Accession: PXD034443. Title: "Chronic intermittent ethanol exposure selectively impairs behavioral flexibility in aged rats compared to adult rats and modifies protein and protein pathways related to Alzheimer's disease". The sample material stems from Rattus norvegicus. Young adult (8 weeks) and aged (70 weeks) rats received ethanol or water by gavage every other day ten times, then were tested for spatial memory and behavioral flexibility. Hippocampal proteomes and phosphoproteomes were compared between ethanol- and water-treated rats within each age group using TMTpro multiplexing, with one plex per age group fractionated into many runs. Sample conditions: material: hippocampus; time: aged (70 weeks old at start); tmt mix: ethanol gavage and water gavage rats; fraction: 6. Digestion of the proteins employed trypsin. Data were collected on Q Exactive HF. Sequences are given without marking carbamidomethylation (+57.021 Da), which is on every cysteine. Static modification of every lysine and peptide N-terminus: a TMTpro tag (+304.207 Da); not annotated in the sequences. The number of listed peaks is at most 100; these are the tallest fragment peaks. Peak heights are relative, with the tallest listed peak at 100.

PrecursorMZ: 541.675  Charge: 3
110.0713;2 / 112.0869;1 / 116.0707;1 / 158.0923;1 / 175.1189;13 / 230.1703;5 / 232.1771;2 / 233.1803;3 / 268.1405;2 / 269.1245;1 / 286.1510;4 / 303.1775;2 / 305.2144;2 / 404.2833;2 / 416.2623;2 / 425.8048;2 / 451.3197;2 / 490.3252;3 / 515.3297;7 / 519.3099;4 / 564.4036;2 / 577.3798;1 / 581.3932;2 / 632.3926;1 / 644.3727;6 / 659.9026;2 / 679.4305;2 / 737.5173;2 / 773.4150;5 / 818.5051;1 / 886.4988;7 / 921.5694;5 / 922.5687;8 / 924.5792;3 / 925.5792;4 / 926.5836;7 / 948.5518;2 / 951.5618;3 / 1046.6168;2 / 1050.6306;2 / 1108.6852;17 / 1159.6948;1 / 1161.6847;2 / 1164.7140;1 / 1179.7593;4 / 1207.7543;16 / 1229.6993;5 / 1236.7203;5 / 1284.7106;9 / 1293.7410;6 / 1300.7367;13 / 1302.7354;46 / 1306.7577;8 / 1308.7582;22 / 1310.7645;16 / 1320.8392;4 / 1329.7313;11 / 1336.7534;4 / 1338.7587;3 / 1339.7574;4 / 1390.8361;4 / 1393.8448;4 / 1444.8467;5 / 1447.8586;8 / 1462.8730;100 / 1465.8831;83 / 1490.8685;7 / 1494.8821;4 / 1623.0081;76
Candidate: KIEEVIQR [90%]
Modified residues: only the fixed ones
Molecular formula: C60[13C]14H129N15[15N]4O20
Monoisotopic mass: 1622.0012 Da
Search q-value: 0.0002
Protein: Aldehyde dehydrogenase X, mitochondrial (Aldh1b1, Q66HF8)
Residues: 431-438
Species: Rattus norvegicus
Measured neutral mass: 1622.003 Da
Annotated peaks: 112.0869 (imm R-NH3), 158.0923 (y1-NH3), 175.1189 (y1), 286.1510 (y2-NH3), 303.1775 (y2), 305.2144 (tag ion), 416.2623 (y3), 425.8048 (b2^2), 490.3252 (b3^2), 515.3297 (y4), 644.3727 (y5), 737.5173 (b1), 773.4150 (y6), 886.4988 (y7), 1108.6852 (b4), 1179.7593 (a5), 1207.7543 (b5), 1320.8392 (b6), 1623.0081 (precursor)